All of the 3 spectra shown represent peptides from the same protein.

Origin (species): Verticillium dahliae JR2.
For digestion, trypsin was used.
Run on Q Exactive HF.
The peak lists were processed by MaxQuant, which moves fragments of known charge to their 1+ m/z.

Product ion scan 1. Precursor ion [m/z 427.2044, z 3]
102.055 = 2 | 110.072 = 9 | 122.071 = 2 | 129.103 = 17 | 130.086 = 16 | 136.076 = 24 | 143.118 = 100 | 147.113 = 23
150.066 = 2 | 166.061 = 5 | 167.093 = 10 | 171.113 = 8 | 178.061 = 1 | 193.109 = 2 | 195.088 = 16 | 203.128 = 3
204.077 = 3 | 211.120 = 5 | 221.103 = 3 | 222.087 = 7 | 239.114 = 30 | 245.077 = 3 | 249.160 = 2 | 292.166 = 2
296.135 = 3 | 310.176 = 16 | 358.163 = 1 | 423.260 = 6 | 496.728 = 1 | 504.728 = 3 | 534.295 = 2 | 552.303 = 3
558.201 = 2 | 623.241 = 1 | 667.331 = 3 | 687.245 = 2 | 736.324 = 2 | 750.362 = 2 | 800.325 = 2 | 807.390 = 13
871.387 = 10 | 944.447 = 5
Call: GITHGM[+15.9949]DELYK (confidence 99%)
Assignments:
- 147.11: y1 +K
- 310.18: y2 +Y
- 423.26: y3 +L
- 552.30: y4 +E
- 667.33: y5 +D
- 871.39: y7 +GM[+15.9949]
- 504.73: y8(2+) +H
- 171.11: b2 +GI
- 129.10: y1-H2O
- 130.09: y1-NH3
- 292.17: y2-H2O
- 534.30: y4-H2O
- 750.36: y6-CH4SO
- 807.39: y7-CH4SO
- 944.45: y8-CH4SO
- 143.12: a2
- 167.09: internal-HG-CO
- 195.09: internal-HG
- 211.12: internal-TH-CO
- 221.10: internal-TH-H2O
- 239.11: internal-TH
- 245.08: internal-DE
- 296.14: internal-THG
- 358.16: internal-DEL
- 102.06: imm(E)
- 110.07: imm(H)
- 136.08: imm(Y)

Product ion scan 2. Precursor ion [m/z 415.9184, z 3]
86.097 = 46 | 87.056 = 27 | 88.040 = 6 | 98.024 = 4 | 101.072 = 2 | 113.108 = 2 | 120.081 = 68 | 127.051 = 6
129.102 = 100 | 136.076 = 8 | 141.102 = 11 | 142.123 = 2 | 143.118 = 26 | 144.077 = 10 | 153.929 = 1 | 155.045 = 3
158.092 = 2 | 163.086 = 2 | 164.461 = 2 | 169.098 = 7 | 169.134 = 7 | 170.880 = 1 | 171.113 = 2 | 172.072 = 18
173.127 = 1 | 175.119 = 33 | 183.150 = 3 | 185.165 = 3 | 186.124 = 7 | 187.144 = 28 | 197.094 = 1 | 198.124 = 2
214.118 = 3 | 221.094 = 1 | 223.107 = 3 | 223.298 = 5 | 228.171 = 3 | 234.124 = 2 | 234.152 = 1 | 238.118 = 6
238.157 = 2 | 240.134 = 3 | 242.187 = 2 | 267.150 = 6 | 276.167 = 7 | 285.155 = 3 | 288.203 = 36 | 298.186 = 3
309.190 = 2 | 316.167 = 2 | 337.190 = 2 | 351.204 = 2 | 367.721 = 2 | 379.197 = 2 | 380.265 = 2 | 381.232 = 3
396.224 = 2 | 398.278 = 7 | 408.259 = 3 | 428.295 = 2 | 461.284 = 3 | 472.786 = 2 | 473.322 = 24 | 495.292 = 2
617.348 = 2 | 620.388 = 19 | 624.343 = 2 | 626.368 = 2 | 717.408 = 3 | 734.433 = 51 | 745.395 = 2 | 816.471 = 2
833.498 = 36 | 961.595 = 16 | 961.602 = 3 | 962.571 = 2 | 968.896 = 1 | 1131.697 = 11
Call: NGIKVNFK[+57.0215]IR (confidence 90%)
Assignments:
- 175.12: y1 +R
- 288.20: y2 +I
- 473.32: y3 +K[+57.0215]
- 620.39: y4 +F
- 734.43: y5 +N
- 367.72: y5(2+)
- 833.50: y6 +V
- 961.60: y7 +K
- 1131.70: y9 +GI
- 172.07: b2 +NG
- 285.16: b3 +I
- 626.37: b6 +KVN
- 158.09: y1-NH3
- 717.41: y5-NH3
- 816.47: y6-NH3
- 472.79: y7-NH3(2+)
- 155.05: b2-NH3
- 267.15: b3-H2O
- 396.22: b4-NH3
- 198.12: b4-H2O(2+)
- 495.29: b5-NH3
- 87.06: a1
- 144.08: a2
- 143.12: internal-GI-CO
- 171.11: internal-GI
- 186.12: internal-VN-CO
- 214.12: internal-VN
- 228.17: internal-KV
- 242.19: internal-IK
- 398.28: internal-GIKV
- 86.10: imm(L/I)
- 120.08: imm(F)

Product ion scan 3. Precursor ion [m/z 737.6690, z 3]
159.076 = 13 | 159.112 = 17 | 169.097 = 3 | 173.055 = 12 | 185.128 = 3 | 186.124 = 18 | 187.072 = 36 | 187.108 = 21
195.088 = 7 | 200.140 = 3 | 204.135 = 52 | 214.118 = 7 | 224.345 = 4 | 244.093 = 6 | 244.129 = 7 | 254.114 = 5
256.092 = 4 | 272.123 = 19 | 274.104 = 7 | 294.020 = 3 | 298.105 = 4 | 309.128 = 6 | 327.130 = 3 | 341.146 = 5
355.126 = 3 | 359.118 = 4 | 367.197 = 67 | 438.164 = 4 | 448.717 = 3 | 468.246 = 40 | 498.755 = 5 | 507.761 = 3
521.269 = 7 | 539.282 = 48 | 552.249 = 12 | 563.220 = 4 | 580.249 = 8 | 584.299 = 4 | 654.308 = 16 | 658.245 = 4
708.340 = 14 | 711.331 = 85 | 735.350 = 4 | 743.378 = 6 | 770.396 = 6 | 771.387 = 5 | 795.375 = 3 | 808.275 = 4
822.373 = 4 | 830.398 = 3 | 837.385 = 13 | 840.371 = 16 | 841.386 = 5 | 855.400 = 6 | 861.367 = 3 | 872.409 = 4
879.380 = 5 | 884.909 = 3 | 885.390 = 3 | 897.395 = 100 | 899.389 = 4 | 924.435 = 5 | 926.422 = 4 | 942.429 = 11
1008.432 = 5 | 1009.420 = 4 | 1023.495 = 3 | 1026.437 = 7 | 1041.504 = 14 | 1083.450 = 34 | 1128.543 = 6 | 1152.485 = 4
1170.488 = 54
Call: GDVNGHKFSVSGEGEGDATYGK (confidence 99%)
Assignments:
- 204.14: y2 +GK
- 367.20: y3 +Y
- 468.25: y4 +T
- 539.28: y5 +A
- 654.31: y6 +D
- 711.33: y7 +G
- 840.37: y8 +E
- 897.40: y9 +G
- 1026.44: y10 +E
- 1083.45: y11 +G
- 1170.49: y12 +S
- 884.91: y17(2+)
- 173.06: b2 +GD
- 272.12: b3 +V
- 580.25: b6 +NGH
- 708.34: b7 +K
- 855.40: b8 +F
- 1041.50: b10 +SV
- 1128.54: b11 +S
- 186.12: y2-H2O
- 187.11: y2-NH3
- 879.38: y9-H2O
- 1008.43: y10-H2O
- 1009.42: y10-NH3
- 1152.49: y12-H2O
- 254.11: b3-H2O
- 563.22: b6-NH3
- 924.44: b9-H2O
- 1023.50: b10-H2O
- 244.13: a3
- 552.25: a6
- 159.08: internal-GE-CO
- 187.07: internal-GE
- 195.09: internal-GH
- 214.12: internal-VN
- 244.09: internal-GEG
- 256.09: internal-SGE-H2O
- 274.10: internal-SGE
- 309.13: internal-NGH
- 359.12: internal-GEGD

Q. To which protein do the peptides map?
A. Green fluorescent protein (GFP, P42212, Aequorea victoria).

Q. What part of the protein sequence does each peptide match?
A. GDVNGHKFSVSGEGEGDATYGK (20-41), NGIKVNFKIR (159-168), GITHGMDELYK (228-238).

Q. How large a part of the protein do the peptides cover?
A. 43 out of 238 residues (18%).